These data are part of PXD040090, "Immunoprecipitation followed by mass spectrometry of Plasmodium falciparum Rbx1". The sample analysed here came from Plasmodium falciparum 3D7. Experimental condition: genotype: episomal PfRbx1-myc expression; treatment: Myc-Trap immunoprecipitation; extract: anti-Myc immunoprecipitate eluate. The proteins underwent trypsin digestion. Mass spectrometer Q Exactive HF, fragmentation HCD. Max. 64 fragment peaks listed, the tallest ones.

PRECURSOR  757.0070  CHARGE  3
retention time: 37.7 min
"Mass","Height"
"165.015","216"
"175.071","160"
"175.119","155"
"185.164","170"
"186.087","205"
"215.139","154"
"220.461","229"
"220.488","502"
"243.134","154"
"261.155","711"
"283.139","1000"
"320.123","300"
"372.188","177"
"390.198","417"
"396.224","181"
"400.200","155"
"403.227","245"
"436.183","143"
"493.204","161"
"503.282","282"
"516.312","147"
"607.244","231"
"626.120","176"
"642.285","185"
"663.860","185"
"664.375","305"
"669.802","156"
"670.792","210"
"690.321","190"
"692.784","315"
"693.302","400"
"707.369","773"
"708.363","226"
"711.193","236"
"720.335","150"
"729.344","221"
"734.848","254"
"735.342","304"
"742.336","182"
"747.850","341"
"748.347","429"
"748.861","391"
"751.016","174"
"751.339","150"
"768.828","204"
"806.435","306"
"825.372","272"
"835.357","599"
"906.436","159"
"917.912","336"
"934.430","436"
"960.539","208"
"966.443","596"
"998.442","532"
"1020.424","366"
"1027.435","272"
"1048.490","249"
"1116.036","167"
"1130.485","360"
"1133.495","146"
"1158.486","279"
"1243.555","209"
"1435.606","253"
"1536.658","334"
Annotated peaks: none made
Candidates, best first: not identified
Observed mass: 2267.999 Da